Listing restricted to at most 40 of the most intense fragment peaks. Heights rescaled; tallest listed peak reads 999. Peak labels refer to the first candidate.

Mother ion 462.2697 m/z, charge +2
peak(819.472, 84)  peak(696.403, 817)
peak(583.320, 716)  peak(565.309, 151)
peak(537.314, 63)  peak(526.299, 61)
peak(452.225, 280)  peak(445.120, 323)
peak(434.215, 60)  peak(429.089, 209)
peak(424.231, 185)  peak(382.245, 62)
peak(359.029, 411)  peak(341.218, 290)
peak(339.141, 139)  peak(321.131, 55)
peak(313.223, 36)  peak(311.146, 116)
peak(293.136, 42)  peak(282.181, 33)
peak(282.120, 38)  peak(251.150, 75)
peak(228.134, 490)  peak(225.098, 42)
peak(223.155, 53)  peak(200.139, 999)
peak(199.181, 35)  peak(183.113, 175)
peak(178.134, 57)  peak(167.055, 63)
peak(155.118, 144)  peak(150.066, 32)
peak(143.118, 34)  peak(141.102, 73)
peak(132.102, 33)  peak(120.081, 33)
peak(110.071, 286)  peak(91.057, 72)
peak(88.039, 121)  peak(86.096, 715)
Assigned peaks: 132.102 [y1]; 382.245 [y3]; 526.299 [y5]; 583.320 [y6]; 696.403 [y7]; 228.134 [b2]; 341.218 [b3]; 565.309 [y6-H2O]; 200.139 [a2]; 313.223 [a3]; 223.155 [int(HL-CO)]; 225.098 [int(SH)]; 251.150 [int(HL)]; 282.120 [int(GSH)]; 339.141 [int(GGSH)]; 86.096 [L/I immonium]; 110.071 [H immonium]
Best hit: NLIGGSHLI (confident, 99%)
Elemental formula: C41H70N12O12; Calculated mass: 922.5236 Da; Cleavages seen: 5 of 8; Organism: Homo sapiens

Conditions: Biological source: Homo sapiens. Recorded for this sample: run type: fraction series; strain: SK-N-MC expressing HLA-A*02:01; material: cells; health: Ewing sarcoma; treatment: interferon gamma; dose: 100 IU/mL; time: 24 h; extract: HLA class I peptides (bb7.2 immunoprecipitation); fraction: 2. The workflow contained no protease digestion step. The instrument was Orbitrap Fusion, and the fragmentation method was HCD.